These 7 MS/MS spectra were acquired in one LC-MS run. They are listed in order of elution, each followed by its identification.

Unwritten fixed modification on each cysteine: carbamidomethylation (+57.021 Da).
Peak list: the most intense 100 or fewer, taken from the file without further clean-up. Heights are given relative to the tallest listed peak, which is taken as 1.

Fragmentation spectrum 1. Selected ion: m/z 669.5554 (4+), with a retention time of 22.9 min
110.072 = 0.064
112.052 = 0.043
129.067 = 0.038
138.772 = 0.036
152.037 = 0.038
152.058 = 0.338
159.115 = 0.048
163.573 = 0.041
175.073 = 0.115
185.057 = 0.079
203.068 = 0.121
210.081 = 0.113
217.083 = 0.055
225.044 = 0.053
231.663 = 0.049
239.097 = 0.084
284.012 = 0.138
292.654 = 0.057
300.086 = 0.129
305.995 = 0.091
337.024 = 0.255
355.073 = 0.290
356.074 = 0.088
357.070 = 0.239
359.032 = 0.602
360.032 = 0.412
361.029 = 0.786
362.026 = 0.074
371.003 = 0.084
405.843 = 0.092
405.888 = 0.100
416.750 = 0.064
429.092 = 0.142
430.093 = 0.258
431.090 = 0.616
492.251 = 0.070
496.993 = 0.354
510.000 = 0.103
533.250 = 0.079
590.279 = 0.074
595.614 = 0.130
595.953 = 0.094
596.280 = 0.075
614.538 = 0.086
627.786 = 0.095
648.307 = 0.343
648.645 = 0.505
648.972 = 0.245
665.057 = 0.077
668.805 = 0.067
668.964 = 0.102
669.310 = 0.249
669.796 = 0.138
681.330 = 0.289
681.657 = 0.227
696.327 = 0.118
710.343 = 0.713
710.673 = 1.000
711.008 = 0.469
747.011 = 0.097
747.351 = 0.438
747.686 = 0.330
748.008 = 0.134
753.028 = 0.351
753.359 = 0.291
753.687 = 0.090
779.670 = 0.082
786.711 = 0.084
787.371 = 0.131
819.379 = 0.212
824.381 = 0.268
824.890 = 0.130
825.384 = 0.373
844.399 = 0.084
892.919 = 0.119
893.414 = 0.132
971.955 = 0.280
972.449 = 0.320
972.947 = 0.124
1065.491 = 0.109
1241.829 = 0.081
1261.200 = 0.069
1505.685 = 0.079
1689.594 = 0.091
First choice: DSDTQSVSAHGQAGPHQQSHQESTR (prob. 90%)
Precursor error: +7.8 ppm; Cleavages seen: 11 of 24
What each peak is:
H immonium	110.072
a2	175.073
b2-H2O	185.057
b2	203.068
b3-H2O	300.086
y4	492.251
y16^3	595.614
y16^3 M+1	595.953
y18^3	648.307
y18^3 M+1	648.645
precursor-H2O^4	665.057
y19^3	681.330
y12^2	696.327
y20^3	710.343
y20^3 M+1	710.673
y20^3 M+2	711.008
y21^3	753.028
y21^3 M+1	753.359
y21^3 M+2	753.687
y22^3	786.711
y14-NH3^2	787.371
y15^2	824.381
y15^2 M+1	824.890
y7	844.399
y16^2	892.919
y16^2 M+1	893.414
y18^2	971.955
y18^2 M+1	972.449
y18^2 M+2	972.947

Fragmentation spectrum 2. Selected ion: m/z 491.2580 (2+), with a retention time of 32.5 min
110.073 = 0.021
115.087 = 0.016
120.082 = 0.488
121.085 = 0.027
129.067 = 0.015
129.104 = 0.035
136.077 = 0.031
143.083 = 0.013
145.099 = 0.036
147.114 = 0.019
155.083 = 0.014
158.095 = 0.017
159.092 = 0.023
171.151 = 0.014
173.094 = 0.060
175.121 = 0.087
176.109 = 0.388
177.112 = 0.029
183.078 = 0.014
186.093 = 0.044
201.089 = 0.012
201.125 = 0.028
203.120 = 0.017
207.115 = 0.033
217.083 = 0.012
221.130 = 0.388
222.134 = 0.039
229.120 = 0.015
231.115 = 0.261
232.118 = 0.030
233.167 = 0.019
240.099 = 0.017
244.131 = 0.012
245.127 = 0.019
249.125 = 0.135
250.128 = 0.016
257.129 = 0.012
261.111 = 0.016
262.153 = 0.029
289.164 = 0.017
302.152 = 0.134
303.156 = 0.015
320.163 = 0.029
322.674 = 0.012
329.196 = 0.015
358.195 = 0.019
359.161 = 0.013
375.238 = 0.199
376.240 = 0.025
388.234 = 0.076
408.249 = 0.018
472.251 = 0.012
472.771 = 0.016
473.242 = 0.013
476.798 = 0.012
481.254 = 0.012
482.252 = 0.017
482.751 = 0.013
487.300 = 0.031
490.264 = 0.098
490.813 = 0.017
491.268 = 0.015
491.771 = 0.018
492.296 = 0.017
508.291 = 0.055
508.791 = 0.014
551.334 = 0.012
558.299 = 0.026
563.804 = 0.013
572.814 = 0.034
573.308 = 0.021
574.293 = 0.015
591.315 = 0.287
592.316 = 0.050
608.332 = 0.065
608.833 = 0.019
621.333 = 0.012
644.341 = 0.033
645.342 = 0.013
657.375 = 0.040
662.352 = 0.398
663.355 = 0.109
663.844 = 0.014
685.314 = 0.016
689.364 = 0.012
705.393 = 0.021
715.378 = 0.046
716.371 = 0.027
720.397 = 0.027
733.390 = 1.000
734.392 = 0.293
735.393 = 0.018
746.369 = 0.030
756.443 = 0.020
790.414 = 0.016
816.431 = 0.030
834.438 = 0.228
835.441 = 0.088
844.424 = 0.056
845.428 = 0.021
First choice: FTAATDLSR (prob. 99%)
Precursor error: +8.9 ppm; Cleavages seen: 7 of 8
What each peak is:
int. AA-CO	115.087
F immonium	120.082
F immonium M+1	121.085
int. AA	143.083
int. TA-CO	145.099
int. TA-H2O	155.083
y1-NH3	158.095
int. TA	173.094
y1	175.121
int. LS	201.125
int. TD	217.083
a2	221.130
a2 M+1	222.134
int. DL	229.120
b2-H2O	231.115
b2-H2O M+1	232.118
int. TAA	244.131
y2-NH3	245.127
b2	249.125
b2 M+1	250.128
y2	262.153
b3-H2O	302.152
b3-H2O M+1	303.156
b3	320.163
y6-H2O^2	322.674
y7-H2O^2	358.195
int. AATD	359.161
y3	375.238
y3 M+1	376.240
y4-H2O	472.251
y4-NH3	473.242
precursor-H2O^2	482.252
precursor-H2O^2 M+1	482.751
y5-H2O	573.308
y5-NH3	574.293
y5	591.315
y5 M+1	592.316
y6-H2O	644.341
y6-H2O M+1	645.342
y6	662.352
y6 M+1	663.355
y7-H2O	715.378
y7	733.390
y7 M+1	734.392
y7 M+2	735.393
y8-H2O	816.431
y8	834.438
y8 M+1	835.441

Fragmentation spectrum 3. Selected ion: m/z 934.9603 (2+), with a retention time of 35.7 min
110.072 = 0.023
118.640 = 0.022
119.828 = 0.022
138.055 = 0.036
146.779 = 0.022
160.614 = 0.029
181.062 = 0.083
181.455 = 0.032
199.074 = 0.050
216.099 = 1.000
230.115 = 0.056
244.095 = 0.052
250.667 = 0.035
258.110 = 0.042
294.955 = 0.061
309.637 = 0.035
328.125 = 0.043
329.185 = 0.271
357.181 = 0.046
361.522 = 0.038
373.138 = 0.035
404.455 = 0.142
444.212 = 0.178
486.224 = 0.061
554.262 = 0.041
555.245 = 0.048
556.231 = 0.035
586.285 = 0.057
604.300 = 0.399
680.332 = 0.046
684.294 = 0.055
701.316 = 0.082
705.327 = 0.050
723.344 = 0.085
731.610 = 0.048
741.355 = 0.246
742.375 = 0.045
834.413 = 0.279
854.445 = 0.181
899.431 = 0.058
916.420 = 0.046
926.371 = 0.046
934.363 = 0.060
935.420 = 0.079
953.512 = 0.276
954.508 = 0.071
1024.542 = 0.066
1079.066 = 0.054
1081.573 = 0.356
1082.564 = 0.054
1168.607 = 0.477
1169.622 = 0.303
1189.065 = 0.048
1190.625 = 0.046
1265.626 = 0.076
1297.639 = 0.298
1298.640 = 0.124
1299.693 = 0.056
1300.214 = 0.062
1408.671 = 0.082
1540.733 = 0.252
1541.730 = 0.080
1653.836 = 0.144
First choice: SQLDQESGAVIHPATQTS (prob. 99%)
Precursor error: +7.9 ppm; Cleavages seen: 11 of 17
What each peak is:
H immonium	110.072
b2-NH3	199.074
b2	216.099
int. TQ	230.115
int. DQ	244.095
int. QE	258.110
b3	329.185
int. QLD	357.181
int. DQE	373.138
b4	444.212
int. LDQE	486.224
b5-H2O	554.262
b5-NH3	555.245
y6-H2O	586.285
y6	604.300
b6-NH3	684.294
b6	701.316
y7-H2O	723.344
y7	741.355
y8	854.445
b9	916.420
y9	953.512
y9 M+1	954.508
y10	1024.542
y11	1081.573
y12	1168.607
b12	1265.626
y13	1297.639
y13 M+1	1298.640
y14-NH3	1408.671
y15	1540.733
y15 M+1	1541.730
y16	1653.836

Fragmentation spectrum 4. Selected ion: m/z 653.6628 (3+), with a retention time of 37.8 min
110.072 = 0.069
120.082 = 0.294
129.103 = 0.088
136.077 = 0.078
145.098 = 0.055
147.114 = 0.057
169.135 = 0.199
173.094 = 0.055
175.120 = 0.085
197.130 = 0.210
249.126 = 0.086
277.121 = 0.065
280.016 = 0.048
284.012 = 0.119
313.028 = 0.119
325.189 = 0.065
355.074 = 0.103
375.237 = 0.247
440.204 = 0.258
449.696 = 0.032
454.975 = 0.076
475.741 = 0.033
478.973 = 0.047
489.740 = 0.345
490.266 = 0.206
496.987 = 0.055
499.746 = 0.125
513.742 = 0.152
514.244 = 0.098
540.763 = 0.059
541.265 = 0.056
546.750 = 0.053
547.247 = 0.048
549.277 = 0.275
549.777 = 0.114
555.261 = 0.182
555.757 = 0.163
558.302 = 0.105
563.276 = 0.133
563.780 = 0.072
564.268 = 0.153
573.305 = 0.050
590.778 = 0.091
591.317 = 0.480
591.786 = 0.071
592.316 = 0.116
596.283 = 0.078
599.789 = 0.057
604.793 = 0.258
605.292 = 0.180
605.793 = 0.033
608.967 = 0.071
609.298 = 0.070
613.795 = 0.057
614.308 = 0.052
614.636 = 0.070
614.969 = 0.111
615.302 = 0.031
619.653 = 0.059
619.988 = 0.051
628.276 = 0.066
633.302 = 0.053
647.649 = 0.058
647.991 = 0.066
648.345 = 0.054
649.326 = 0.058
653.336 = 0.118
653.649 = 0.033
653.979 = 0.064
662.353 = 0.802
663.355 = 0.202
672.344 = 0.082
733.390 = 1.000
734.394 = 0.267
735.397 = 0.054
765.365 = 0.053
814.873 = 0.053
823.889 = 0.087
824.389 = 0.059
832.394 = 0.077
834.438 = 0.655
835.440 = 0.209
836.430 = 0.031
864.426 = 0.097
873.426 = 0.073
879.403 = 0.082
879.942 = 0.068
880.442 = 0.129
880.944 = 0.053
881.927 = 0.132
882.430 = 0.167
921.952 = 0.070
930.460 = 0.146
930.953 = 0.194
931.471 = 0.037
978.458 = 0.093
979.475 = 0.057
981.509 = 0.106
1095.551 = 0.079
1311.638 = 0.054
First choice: VPVQSHSENFTAATDLSR (prob. 99%)
Precursor error: +8.8 ppm; Cleavages seen: 13 of 17
What each peak is:
H immonium	110.072
F immonium	120.082
int. TA-CO	145.098
a2	169.135
int. TA	173.094
y1	175.120
b2	197.130
int. FT	249.126
int. PVQ	325.189
y3	375.237
b9^2	489.740
y4	490.266
b10^2	563.276
b10^2 M+1	563.780
y5-H2O	573.305
y5	591.317
y5 M+1	592.316
b11-H2O^2	604.793
b11-H2O^2 M+1	605.292
b11-H2O^2 M+2	605.793
b11^2	613.795
b6	648.345
y6	662.353
y6 M+1	663.355
y7	733.390
y7 M+1	734.394
y7 M+2	735.397
y15-NH3^2	823.889
y15-NH3^2 M+1	824.389
y15^2	832.394
y8	834.438
y8 M+1	835.440
a8	836.430
b8	864.426
y16^2	881.927
y16^2 M+1	882.430
y17-NH3^2	921.952
y17^2	930.460
y9	981.509
y10	1095.551
y12	1311.638

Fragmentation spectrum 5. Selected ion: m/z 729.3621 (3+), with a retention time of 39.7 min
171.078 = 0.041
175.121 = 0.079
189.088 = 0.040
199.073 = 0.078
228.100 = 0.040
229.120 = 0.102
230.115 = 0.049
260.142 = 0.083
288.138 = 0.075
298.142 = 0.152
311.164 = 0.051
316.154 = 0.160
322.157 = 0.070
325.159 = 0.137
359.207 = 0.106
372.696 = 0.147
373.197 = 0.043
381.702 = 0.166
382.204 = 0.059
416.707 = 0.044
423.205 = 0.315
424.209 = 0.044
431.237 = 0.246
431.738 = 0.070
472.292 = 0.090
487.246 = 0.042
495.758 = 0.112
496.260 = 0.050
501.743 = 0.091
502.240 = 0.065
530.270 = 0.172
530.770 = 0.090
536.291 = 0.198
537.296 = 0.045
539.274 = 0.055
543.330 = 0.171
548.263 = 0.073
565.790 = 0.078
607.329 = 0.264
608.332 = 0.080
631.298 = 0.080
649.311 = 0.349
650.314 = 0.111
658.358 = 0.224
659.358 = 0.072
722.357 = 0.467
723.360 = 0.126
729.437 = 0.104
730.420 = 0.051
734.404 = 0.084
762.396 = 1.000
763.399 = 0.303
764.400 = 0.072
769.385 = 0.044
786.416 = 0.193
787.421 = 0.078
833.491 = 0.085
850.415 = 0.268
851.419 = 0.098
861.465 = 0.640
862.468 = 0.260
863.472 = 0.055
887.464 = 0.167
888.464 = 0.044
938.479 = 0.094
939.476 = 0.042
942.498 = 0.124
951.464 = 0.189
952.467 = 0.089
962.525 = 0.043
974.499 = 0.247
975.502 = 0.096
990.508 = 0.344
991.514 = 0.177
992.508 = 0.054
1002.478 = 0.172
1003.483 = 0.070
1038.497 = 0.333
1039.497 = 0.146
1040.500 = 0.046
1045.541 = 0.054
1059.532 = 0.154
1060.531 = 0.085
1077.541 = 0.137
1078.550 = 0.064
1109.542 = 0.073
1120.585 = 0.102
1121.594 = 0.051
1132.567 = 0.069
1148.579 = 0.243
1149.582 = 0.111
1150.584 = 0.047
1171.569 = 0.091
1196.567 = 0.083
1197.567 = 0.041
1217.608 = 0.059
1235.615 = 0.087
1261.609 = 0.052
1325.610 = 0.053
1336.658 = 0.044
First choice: RYNNTLVESASTQDALTM(+15.99)R (prob. 99%)
Precursor error: +9.7 ppm; Cleavages seen: 15 of 18
What each peak is:
int. ST-H2O	171.078
y1	175.121
int. ST	189.088
int. VE	229.120
int. TQ	230.115
b5-H2O^2	316.154
y2	322.157
b5^2	325.159
y3-CH4SO	359.207
b6-H2O^2	372.696
b6-H2O^2 M+1	373.197
b6^2	381.702
b6^2 M+1	382.204
y7-H2O^2	416.707
y3	423.205
y3 M+1	424.209
b7^2	431.237
b7^2 M+1	431.738
y4-CH4SO	472.292
b8-NH3^2	487.246
b8^2	495.758
b8^2 M+1	496.260
b9-H2O^2	530.270
b9-H2O^2 M+1	530.770
y4	536.291
y4 M+1	537.296
b9^2	539.274
y5-CH4SO	543.330
b4	548.263
b10-H2O^2	565.790
y5	607.329
y5 M+1	608.332
b5-H2O	631.298
b5	649.311
b5 M+1	650.314
y6-CH4SO	658.358
y6-CH4SO M+1	659.358
y6	722.357
y6 M+1	723.360
a6	734.404
b6	762.396
b6 M+1	763.399
b6 M+2	764.400
y14^2	769.385
y7-CH4SO	786.416
y7-CH4SO M+1	787.421
y7	850.415
y7 M+1	851.419
b7	861.465
b7 M+1	862.468
b7 M+2	863.472
y8-CH4SO	887.464
y8-CH4SO M+1	888.464
y8	951.464
y8 M+1	952.467
y9-CH4SO	974.499
y9-CH4SO M+1	975.502
b8	990.508
b8 M+1	991.514
y9	1038.497
y9 M+1	1039.497
y9 M+2	1040.500
y10-CH4SO	1045.541
b9-H2O	1059.532
b9-H2O M+1	1060.531
b9	1077.541
b9 M+1	1078.550
y10	1109.542
a10	1120.585
a10 M+1	1121.594
y11-CH4SO	1132.567
b10	1148.579
b10 M+1	1149.582
b10 M+2	1150.584
y11	1196.567
y11 M+1	1197.567
b11-H2O	1217.608
b11	1235.615
y12-CH4SO	1261.609
y12	1325.610
b12	1336.658

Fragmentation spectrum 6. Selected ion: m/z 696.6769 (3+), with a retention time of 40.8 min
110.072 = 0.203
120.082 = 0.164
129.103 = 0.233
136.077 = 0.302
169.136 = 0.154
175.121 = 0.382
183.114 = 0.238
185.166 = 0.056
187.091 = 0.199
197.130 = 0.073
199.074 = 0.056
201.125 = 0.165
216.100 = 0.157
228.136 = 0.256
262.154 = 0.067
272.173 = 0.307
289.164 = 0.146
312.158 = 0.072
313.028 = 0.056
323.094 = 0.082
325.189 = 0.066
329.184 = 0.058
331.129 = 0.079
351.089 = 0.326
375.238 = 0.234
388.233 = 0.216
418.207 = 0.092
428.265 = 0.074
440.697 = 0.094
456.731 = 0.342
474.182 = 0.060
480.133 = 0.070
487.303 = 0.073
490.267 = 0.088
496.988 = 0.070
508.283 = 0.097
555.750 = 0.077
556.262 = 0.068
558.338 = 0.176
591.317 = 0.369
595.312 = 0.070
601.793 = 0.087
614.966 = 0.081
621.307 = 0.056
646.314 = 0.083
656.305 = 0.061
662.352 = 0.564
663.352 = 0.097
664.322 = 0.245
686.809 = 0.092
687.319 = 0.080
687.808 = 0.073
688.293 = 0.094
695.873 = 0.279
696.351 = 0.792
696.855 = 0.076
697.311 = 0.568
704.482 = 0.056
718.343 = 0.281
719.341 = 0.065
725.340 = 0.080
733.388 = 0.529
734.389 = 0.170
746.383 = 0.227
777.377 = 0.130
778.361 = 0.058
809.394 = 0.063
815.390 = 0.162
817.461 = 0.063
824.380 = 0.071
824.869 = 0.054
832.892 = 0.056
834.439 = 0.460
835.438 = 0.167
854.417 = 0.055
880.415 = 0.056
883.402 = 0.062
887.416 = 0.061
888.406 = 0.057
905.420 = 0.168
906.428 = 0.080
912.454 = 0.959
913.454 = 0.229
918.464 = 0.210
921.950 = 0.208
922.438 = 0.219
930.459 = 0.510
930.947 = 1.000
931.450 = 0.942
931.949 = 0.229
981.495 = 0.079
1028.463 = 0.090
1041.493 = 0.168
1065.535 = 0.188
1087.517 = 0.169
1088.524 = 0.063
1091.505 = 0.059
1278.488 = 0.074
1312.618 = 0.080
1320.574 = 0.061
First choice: GAVPVQSHSEN(+0.98)FTAATDLSR (prob. 98%)
Precursor error: +8.1 ppm; Cleavages seen: 13 of 19
What each peak is:
H immonium	110.072
F immonium	120.082
y1	175.121
b3	228.136
y2	262.154
b4	325.189
y3	375.238
y4	490.267
y5	591.317
y6	662.352
y6 M+1	663.352
y13^2	725.340
y7	733.388
y7 M+1	734.389
y15-NH3^2	824.380
y15^2	832.892
y8	834.439
y8 M+1	835.438
b18-NH3^2	905.420
y17-H2O^2	921.950
y17-NH3^2	922.438
y17^2	930.947
y17^2 M+1	931.450
y17^2 M+2	931.949
y12	1312.618

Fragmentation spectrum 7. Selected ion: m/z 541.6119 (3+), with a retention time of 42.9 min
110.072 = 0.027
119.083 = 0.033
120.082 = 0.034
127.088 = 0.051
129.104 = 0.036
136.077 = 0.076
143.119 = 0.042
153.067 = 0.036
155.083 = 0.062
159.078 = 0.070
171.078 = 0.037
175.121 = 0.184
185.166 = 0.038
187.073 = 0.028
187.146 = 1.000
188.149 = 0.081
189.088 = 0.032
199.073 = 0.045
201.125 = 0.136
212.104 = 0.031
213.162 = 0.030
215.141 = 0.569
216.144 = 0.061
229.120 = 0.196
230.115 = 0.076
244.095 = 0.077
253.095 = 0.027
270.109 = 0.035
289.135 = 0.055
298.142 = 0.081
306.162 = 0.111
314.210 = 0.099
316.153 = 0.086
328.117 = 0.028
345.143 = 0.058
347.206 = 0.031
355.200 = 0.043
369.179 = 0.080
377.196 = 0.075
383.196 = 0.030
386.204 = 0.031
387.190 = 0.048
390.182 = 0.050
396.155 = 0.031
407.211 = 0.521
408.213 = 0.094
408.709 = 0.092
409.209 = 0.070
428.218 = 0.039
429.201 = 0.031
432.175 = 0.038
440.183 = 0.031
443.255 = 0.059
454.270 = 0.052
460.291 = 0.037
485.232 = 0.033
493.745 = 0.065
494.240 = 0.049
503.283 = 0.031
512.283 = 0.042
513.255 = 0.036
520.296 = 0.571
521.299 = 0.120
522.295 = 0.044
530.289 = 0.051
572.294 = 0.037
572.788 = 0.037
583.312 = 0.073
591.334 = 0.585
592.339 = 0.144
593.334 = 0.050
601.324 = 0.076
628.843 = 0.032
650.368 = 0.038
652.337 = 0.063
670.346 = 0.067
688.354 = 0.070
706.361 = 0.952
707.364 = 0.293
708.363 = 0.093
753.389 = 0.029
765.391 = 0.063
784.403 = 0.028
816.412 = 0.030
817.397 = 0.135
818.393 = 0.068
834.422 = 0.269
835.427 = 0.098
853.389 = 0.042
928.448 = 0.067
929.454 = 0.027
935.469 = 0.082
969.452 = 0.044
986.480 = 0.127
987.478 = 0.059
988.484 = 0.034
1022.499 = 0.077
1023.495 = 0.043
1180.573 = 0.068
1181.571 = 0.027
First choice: TLVESASTQDALTMR (prob. 99%)
Precursor error: +9.7 ppm; Cleavages seen: 13 of 14
What each peak is:
int. SA	159.078
int. ST-H2O	171.078
y1	175.121
int. LV-CO	185.166
int. DA	187.073
a2	187.146
a2 M+1	188.149
int. ST	189.088
int. VE-CO	201.125
int. TQ-H2O	212.104
int. LV	213.162
b2	215.141
b2 M+1	216.144
int. VE	229.120
int. TQ	230.115
int. QD	244.095
y2-NH3	289.135
int. VES-H2O	298.142
y2	306.162
b3	314.210
int. VES	316.153
int. TQD	345.143
int. VESA	387.190
y3-NH3	390.182
y3	407.211
y3 M+1	408.213
y7-H2O^2	408.709
y7-H2O^2 M+1	409.209
int. QDAL	428.218
int. STQD	432.175
b4	443.255
y4	520.296
y4 M+1	521.299
b5	530.289
b6-H2O	583.312
y5	591.334
y5 M+1	592.339
b6	601.324
b7-H2O	670.346
b7	688.354
y6	706.361
y6 M+1	707.364
y6 M+2	708.363
y7-H2O	816.412
y7-NH3	817.397
y7-NH3 M+1	818.393
y7	834.422
y7 M+1	835.427
y8	935.469
y9	1022.499
y9 M+1	1023.495
y11	1180.573
y11 M+1	1181.571

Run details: Sample origin: Homo sapiens. MS/MS fragmentation: HCD.